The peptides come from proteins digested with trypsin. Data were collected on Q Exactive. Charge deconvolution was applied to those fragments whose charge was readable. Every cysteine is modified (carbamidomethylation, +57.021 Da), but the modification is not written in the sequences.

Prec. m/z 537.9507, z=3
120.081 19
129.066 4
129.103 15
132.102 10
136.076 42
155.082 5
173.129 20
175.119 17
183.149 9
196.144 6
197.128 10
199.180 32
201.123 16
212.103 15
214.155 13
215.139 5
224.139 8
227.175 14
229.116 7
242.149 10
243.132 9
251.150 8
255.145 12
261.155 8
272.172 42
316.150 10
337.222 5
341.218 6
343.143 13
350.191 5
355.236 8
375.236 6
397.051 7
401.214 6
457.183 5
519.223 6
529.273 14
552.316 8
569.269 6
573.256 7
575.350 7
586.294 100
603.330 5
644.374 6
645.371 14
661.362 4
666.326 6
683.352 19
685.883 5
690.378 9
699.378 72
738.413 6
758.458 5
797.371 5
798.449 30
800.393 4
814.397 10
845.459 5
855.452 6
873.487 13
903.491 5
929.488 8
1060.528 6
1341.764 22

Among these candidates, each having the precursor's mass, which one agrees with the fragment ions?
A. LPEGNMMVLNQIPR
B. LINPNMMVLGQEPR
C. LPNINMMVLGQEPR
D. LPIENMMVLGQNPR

B, sequence LINPNMMVLGQEPR.

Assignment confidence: 99%
Assigned peaks: 175.119 y1 | 199.180 a2 | 212.103 internal-NP | 227.175 b2 | 255.145 y2-NH3 | 272.172 y2 | 341.218 b3 | 343.143 internal-PNM | 350.191 y6 2+ | 401.214 y3 | 457.183 internal-NPNM | 529.273 y4 | 552.316 b5 | 569.269 y5-NH3 | 573.256 internal-PNMMV | 586.294 y5 | 666.326 b6-NH3 | 683.352 b6 | 699.378 y6 | 797.371 b7-NH3 | 798.449 y7 | 814.397 b7 | 929.488 y8 | 1060.528 y9